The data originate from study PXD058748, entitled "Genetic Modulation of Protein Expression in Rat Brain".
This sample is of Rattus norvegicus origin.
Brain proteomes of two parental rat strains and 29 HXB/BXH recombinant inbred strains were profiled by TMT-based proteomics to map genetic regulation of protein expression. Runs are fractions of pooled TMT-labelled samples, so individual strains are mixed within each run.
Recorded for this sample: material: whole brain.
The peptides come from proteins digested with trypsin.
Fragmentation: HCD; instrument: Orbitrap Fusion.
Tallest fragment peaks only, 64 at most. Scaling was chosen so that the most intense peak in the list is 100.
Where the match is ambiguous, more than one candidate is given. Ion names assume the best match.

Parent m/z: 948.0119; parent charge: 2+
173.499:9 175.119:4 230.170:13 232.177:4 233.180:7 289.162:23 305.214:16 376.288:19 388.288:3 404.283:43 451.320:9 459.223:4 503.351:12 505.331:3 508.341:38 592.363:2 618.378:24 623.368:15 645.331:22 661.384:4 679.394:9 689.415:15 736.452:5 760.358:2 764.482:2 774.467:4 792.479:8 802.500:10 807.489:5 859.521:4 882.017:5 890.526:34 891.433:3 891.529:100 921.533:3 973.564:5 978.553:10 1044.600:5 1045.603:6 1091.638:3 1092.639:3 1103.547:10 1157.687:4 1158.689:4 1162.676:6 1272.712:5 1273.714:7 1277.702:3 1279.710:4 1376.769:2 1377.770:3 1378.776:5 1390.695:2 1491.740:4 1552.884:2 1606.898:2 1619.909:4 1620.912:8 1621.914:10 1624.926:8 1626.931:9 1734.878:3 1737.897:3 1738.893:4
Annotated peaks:
175.12 y1
289.16 y3
645.33 y6
760.36 y7
1103.55 y10
1390.70 y13
1491.74 y14
404.28 b1
505.33 b2
592.36 b3
679.39 b4
792.48 b5
661.38 b4-H2O
774.47 b5-H2O
376.29 a1
764.48 a5
459.22 PVFD internal
305.21 intact tag
Matches:
1. (+304.21)-VTSSIPVFDLQDGGR | 0.99
Monoisotopic mass: 1894.0121 Da
Precursor mass error: -1.5 ppm
Matched intensity: 29%
Organism: Rattus norvegicus
Order not shown by the fragments: P6-F8, L10-D12